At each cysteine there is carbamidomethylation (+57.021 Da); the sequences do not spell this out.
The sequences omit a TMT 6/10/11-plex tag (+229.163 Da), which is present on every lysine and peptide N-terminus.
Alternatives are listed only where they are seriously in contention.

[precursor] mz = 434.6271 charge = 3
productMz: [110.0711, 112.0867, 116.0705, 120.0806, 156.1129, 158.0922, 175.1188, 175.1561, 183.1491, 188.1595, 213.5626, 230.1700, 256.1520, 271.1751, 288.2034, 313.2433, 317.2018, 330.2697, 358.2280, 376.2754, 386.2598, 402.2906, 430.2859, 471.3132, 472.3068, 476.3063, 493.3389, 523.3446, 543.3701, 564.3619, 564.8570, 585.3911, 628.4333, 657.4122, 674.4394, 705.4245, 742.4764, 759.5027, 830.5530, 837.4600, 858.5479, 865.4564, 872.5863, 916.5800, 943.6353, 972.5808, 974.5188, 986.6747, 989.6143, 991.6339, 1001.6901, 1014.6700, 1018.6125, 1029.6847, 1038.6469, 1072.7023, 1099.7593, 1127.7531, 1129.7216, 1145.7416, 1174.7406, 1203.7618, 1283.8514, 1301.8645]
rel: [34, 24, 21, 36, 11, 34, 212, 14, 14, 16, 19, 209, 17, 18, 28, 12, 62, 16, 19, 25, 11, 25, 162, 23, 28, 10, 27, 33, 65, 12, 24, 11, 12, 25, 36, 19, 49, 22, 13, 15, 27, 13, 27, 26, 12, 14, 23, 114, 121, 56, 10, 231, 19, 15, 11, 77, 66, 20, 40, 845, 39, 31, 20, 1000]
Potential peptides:
- SLINKLR [firm, 99%]
Modifications: only the fixed ones
Formula: C53[13C]8H110N14[15N]2O14
Calculated mass: 1300.8597 Da
Error: -0.1 ppm
Explained intensity: 57%
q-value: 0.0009
Observed mass: 1300.859 Da
Marked peaks:
112.09  imm. R-NH3
158.09  y1-NH3+
175.12  y1+
230.17  whole tag
271.18  y2-NH3+
288.20  y2+
317.20  b1+
402.29  a2+
430.29  b2+
493.34  y6++
543.37  b3+
585.39  int(INK)
628.43  y3-NH3+
657.41  b4+
742.48  y4-NH3+
759.50  y4+
872.59  y5+
986.67  a5+
1014.67  b5+
1099.76  a6+
1127.75  b6+
1301.86  precursor+

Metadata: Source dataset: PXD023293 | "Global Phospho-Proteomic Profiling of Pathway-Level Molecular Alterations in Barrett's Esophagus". Sample species: Homo sapiens. Experimental condition: material: esophageal biopsy; multiplexed: Barrett's esophagus, paired adjacent normal and non-Barrett's control biopsies. Proteins were digested with trypsin. Measured on Q Exactive HF-X. Where isotope peaks gave a fragment's charge, it was converted to its singly charged m/z.